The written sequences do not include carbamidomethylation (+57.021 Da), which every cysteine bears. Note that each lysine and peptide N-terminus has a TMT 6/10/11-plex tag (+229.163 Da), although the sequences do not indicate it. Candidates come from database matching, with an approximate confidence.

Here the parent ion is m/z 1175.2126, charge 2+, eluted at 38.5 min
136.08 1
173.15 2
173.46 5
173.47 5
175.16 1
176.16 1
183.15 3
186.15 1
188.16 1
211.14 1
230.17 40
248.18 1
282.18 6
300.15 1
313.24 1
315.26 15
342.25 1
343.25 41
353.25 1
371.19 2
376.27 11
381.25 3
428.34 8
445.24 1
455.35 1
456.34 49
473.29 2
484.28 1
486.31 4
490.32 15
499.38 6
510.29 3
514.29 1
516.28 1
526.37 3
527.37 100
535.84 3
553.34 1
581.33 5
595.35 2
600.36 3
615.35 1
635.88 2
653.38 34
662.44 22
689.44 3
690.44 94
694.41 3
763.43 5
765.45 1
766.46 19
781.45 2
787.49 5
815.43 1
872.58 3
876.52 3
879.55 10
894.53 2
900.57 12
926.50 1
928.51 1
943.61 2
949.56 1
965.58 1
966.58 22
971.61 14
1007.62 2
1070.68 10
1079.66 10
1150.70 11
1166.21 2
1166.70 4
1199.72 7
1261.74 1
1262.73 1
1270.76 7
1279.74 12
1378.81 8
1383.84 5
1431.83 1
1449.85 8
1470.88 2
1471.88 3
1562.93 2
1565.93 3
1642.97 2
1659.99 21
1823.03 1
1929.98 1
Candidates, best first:
- LIAYPIAVEALSLIYNK - 99%
PTMs: only the fixed ones; Molecular formula: C107[13C]8H187N21[15N]2O28; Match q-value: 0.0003; Protein: Maltose/maltodextrin-binding periplasmic protein (malE, P0AEX9); Position in protein: 129-145; Organism: Escherichia coli; Residues the ladder does not order: none
Labelled peaks: 136.08 -> immonium Y | 183.15 -> PI-CO internal | 211.14 -> PI internal | 230.17 -> whole tag | 282.18 -> PIA internal | 300.15 -> AVE internal | 315.26 -> a1 | 343.25 -> b1 | 371.19 -> AVEA internal | 376.27 -> y1 | 381.25 -> PIAV internal | 428.34 -> a2 | 445.24 -> IAYP internal | 456.34 -> b2 | 473.29 -> y2-NH3 | 490.32 -> y2 | 499.38 -> a3 | 510.29 -> PIAVE internal | 527.37 -> b3 | 581.33 -> PIAVEA internal | 653.38 -> y3 | 662.44 -> a4 | 690.44 -> b4 | 766.46 -> y4 | 787.49 -> b5 | 872.58 -> a6 | 879.55 -> y5 | 900.57 -> b6 | 943.61 -> a7 | 966.58 -> y6 | 971.61 -> b7 | 1070.68 -> b8 | 1079.66 -> y7 | 1150.70 -> y8 | 1166.21 -> precursor-H2O++ | 1166.70 -> precursor-NH3++ | 1199.72 -> b9 | 1261.74 -> y9-H2O | 1270.76 -> b10 | 1279.74 -> y9 | 1378.81 -> y10 | 1383.84 -> b11 | 1431.83 -> y11-H2O | 1449.85 -> y11 | 1470.88 -> b12 | 1562.93 -> y12 | 1565.93 -> b13-H2O | 1642.97 -> y13-NH3 | 1659.99 -> y13

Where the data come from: Sample origin: Thermochaetoides thermophila. Sample details: strain: CGMCC 3.17990; material: mycelium; medium: CCM medium; time: 3 days growth; temperature: 30, 50 and 55 °C mixed in one TMT set; fraction: 17. Enzyme used for proteolysis: trypsin. These are HCD spectra acquired on Q Exactive Plus.